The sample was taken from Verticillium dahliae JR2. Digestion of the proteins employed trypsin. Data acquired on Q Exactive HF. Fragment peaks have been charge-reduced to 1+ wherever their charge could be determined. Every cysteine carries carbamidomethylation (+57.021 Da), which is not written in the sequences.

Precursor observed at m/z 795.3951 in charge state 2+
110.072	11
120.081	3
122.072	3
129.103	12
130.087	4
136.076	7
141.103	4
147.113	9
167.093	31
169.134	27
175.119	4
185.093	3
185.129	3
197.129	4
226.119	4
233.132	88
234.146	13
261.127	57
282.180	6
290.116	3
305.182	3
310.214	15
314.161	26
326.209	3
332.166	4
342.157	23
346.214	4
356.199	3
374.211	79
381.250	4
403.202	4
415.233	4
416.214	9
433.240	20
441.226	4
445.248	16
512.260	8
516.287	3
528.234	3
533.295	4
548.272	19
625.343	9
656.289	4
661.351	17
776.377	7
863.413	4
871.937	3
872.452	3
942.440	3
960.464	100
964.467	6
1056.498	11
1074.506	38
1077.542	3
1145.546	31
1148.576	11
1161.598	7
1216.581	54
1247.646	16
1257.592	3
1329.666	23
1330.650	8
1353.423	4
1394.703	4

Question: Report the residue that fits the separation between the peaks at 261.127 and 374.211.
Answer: Here the gap is 113.084, a match for leucine or isoleucine (L/I) with its residue mass of 113.084.

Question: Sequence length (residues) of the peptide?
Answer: 15 residues long.

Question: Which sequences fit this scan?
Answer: M(+15.99)ILAANPSDIDQGTK - 99%

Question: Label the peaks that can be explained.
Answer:
147.113,y1 +K
305.182,y3 +GT
433.240,y4 +Q
548.272,y5 +D
661.351,y6 +I
776.377,y7 +D
863.413,y8 +S
960.464,y9 +P
1074.506,y10 +N
1145.546,y11 +A
1216.581,y12 +A
1329.666,y13 +L
261.127,b2 +M(+15.99)I
374.211,b3 +L
445.248,b4 +A
516.287,b5 +A
129.103,y1-H2O
130.087,y1-NH3
415.233,y4-H2O
416.214,y4-NH3
1056.498,y10-H2O
197.129,b2-CH4SO
310.214,b3-CH4SO
356.199,b3-H2O
381.250,b4-CH4SO
233.132,a2
346.214,a3
185.093,int(PS)
185.129,int(LA)
528.234,int(PSDID)
656.289,int(PSDIDQ)

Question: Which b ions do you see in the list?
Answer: b2, b3, b4 and b5.

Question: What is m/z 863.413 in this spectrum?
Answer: That peak, m/z 863.413, is y8: the last 8 residues (SDIDQGTK), charge 1+.

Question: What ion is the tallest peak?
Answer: The peak at m/z 960.464 is assigned to y9, which represents the last 9 residues (PSDIDQGTK), charge 1+.